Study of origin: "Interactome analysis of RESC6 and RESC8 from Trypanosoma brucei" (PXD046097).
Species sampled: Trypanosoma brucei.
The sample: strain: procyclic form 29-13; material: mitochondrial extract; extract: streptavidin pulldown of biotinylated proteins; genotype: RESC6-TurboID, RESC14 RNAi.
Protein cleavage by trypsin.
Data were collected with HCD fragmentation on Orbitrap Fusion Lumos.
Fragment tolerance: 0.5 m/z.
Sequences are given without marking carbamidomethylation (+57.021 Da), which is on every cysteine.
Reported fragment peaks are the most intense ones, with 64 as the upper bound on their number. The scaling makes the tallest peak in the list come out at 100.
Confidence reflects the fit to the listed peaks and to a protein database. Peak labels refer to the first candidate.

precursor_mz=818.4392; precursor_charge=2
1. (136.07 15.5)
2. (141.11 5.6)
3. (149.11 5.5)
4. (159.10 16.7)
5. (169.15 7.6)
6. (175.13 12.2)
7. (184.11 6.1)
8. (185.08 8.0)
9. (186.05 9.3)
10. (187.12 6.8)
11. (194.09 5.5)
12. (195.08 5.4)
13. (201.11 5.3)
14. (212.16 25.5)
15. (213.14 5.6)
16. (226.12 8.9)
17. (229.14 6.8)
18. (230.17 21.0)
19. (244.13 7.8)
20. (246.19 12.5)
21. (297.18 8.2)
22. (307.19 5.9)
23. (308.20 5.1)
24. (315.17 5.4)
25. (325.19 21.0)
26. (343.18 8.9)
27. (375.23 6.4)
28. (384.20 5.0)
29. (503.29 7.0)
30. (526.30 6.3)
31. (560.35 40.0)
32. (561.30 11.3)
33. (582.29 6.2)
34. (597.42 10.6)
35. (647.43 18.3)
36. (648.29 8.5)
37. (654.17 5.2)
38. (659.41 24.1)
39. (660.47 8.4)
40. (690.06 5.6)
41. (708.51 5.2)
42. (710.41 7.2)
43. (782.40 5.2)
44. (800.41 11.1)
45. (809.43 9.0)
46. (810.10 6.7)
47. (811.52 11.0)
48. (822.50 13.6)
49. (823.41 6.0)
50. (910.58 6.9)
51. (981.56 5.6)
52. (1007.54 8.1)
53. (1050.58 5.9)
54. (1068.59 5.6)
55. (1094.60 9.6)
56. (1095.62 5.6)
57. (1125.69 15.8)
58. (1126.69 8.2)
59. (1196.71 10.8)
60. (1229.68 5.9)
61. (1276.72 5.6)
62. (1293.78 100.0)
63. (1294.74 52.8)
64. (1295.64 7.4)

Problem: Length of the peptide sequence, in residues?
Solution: Peptide length = 16 residues.

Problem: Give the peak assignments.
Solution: 175.13 y1 +R | 526.30 y4 +YST | 597.42 y5 +A | 710.41 y6 +I | 811.52 y7 +T | 910.58 y8 +V | 981.56 y9 +A | 1068.59 y10 +S | 1125.69 y11 +G | 1196.71 y12 +A | 1293.78 y13 +P | 647.43 y13++ | 230.17 b2 +QT | 343.18 b3 +I | 1050.58 y10-H2O | 1276.72 y13-NH3 | 212.16 b2-H2O | 325.19 b3-H2O | 708.51 b8-H2O | 315.17 a3 | 809.43 precursor-H2O++ | 136.07 immonium Y | 1126.69 y11 iso1 | 1294.74 y13 iso1

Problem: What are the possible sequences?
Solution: QTIPAGSAVTIAYSTR, 0.99

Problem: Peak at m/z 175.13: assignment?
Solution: That peak, m/z 175.13, is y1: the last residue (R), charge 1+.

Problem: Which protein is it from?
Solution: SET domain-containing protein (Tb04.2L9.370, Q581V5), residues 279 to 294.

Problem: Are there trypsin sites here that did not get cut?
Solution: There are none.